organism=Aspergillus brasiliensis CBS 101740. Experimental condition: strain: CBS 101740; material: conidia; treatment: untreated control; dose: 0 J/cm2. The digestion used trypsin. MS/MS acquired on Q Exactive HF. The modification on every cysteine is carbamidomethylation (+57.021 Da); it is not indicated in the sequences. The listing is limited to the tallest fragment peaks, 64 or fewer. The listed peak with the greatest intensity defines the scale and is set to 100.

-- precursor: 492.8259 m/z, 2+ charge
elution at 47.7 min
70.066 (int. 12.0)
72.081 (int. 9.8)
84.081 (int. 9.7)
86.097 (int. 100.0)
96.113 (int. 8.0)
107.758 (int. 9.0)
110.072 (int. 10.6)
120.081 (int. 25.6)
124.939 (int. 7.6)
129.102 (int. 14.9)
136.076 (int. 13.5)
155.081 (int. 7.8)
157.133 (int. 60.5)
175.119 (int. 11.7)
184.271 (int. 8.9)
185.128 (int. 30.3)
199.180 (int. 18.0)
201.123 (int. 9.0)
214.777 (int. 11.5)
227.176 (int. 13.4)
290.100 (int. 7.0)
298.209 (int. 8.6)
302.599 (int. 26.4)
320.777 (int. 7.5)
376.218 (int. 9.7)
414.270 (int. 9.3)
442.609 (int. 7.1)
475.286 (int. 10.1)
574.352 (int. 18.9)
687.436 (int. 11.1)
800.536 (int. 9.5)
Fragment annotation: 72.081 Imm-V, 84.081 Imm-K-NH3, 86.097 Imm-L/I, 129.102 y1-H2O, 157.133 a2, 185.128 b2, 199.180 internal II-CO, 201.123 y2-NH3, 227.176 internal II, 298.209 b3, 376.218 y4, 475.286 y5, 574.352 y6, 687.436 y7
ID: AIILVVSAAK
How sure: confident
Formula: C46H85N11O12 | Calculated monoisotopic mass: 983.6379 Da | Mass error: -0.7 ppm | Bonds covered: 5 of 9 | Protein match: Diphosphomevalonate decarboxylase (ASPBRDRAFT_126926, A0A1L9UI63) | Protein's organism: Aspergillus brasiliensis | Observed mass: 983.637 Da | Residues the ladder does not order: A1-I2, S7-K10